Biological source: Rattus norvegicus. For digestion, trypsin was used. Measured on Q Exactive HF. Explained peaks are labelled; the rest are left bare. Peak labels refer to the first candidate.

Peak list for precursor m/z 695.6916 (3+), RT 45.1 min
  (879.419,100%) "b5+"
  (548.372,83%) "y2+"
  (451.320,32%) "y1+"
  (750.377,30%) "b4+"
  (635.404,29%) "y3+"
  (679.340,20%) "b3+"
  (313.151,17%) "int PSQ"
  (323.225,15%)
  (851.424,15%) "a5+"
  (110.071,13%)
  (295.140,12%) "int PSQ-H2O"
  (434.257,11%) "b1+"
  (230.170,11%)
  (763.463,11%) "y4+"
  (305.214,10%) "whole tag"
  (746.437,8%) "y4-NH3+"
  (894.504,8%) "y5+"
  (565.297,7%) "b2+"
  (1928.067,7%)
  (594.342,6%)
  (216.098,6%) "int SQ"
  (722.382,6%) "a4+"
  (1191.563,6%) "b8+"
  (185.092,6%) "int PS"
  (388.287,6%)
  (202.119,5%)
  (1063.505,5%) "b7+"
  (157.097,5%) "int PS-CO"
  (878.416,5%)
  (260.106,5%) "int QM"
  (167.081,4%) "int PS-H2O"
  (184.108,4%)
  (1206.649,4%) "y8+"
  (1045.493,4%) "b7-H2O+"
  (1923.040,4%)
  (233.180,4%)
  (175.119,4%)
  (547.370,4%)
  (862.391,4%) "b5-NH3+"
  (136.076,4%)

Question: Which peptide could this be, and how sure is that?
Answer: [TMTpro]-EMNAEPSQMQSPK[TMTpro]
How sure: confident, 99%

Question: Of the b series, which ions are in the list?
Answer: b1, b2, b3, b4, b5, b7 and b8.

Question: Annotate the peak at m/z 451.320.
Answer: m/z 451.320 is assigned as y1+, that is, the last residue (K), charge 1+.